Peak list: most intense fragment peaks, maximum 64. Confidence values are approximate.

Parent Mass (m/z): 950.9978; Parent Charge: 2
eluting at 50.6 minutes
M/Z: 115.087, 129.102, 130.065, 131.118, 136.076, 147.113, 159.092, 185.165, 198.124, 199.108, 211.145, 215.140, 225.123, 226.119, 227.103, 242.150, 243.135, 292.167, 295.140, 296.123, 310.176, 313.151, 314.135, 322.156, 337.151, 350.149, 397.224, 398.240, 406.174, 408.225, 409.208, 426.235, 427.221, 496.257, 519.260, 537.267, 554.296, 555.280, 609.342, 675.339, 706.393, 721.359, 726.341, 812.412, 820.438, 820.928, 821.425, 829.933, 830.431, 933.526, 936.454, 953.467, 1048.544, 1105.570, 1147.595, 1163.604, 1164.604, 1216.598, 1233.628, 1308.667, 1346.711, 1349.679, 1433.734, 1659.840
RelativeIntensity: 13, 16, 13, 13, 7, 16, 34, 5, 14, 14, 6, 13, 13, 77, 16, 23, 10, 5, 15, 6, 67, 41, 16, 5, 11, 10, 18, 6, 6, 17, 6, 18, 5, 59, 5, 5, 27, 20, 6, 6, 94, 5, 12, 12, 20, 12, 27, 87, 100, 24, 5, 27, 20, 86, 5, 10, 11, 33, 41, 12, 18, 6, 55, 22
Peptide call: IQPQ(deam)SLQGDLNPLWYK (confidence 0.95)
Mods: deamidation on Q4 | Elemental formula: C88H133N21O26 | Calculated mass: 1899.9731 Da | Protein match: Protein kintoun (DNAAF2, Q9NVR5) | Residues: 543-558 | Organism: Homo sapiens | Precursor neutral mass: 1899.981 Da | Residues whose order the peaks leave open: I1-Q2, P3-Q4
Fragment ions: {"y1-18": 129.102, "Imm-Y": 136.076, "y1": 147.113, "Imm-W": 159.092, "QP-28 internal": 198.124, "PQ(deam)-28 internal": 199.108, "PL internal": 211.145, "b2-17": 225.123, "QP internal": 226.119, "PQ(deam) internal": 227.103, "b2": 242.150, "y2-18": 292.167, "PQ(deam)S-18 internal": 296.123, "y2": 310.176, "PQ(deam)S internal": 314.135, "WY-28 internal": 322.156, "WY internal": 350.149, "PLW internal": 397.224, "PQ(deam)SL internal": 427.221, "y3": 496.257, "b5-18": 537.267, "b5": 555.280, "y4": 609.342, "y5": 706.393, "y6": 820.438, "y14-18^2": 821.425, "y14^2": 830.431, "y7": 933.526, "y8": 1048.544, "y9": 1105.570, "y10-17": 1216.598, "y10": 1233.628, "y11": 1346.711, "y12": 1433.734, "y14": 1659.840}

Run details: The sample analysed here came from Homo sapiens. Cleavage enzyme: trypsin. Frag. method: HCD.